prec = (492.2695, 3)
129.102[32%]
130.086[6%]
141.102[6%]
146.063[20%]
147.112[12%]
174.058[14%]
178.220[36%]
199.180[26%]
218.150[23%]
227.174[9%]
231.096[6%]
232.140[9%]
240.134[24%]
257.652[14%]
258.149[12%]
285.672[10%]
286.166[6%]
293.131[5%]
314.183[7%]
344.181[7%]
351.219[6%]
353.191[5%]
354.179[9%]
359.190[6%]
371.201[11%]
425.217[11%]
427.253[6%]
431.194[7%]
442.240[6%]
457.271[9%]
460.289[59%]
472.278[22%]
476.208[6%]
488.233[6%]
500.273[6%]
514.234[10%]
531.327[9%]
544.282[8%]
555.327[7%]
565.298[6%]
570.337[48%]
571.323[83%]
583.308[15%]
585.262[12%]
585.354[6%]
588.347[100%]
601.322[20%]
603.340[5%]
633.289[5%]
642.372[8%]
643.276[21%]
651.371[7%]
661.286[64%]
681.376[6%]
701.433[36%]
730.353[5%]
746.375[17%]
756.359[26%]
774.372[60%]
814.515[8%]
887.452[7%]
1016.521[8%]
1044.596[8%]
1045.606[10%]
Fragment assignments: 147.112 is y_1 +K, 218.150 is y_2 +A, 460.289 is y_3 +K[+114.0429], 588.347 is y_4 +Q, 701.433 is y_5 +I, 351.219 is y_5(2+), 814.515 is y_6 +L, 472.278 is y_7(2+) +E, 1044.596 is y_8 +T, 651.371 is y_10(2+) +EK, 174.058 is b_1 +[+42.0106]-M, 431.194 is b_3 +EK, 661.286 is b_5 +TE, 774.372 is b_6 +L, 887.452 is b_7 +I, 129.102 is y_1-H2O, 130.086 is y_1-NH3, 570.337 is y_4-H2O, 571.323 is y_4-NH3, 286.166 is y_4-NH3(2+), 642.372 is y_10-H2O(2+), 514.234 is b_4-H2O, 643.276 is b_5-H2O, 756.359 is b_6-H2O, 146.063 is a_1, 633.289 is a_5, 746.375 is a_6, 199.180 is int. LI-CO, 227.174 is int. LI, 231.096 is int. TE, 314.183 is int. K[+114.0429]A, 344.181 is int. TEL, 359.190 is int. EKT, 371.201 is int. QK[+114.0429], 442.240 is int. QK[+114.0429]A, 488.233 is int. EKTE, 555.327 is int. IQK[+114.0429]A, 1045.606 is y_8+i
Likeliest peptide: [+42.0106]-MEKTELIQK[+114.0429]AK
Assignment confidence: high
Alternative assignments: none close
Molecular formula: C63H111N17O21S; Calculated monoisotopic mass: 1473.7861 Da; Explained intensity: 75%; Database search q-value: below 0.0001; Source protein: 14-3-3 protein theta (YWHAQ, P27348); Location: 1-11

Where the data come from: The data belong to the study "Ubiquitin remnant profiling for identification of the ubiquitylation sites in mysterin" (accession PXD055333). The sample was obtained from Homo sapiens. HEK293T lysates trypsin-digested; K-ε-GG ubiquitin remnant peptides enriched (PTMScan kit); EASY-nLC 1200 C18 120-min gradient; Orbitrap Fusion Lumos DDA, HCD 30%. Conditions of this sample: strain: HEK293T; material: cells; extract: K-ε-GG ubiquitin remnant peptide enrichment. The protein sample was treated with trypsin for digestion. Instrument: Orbitrap Fusion Lumos, HCD.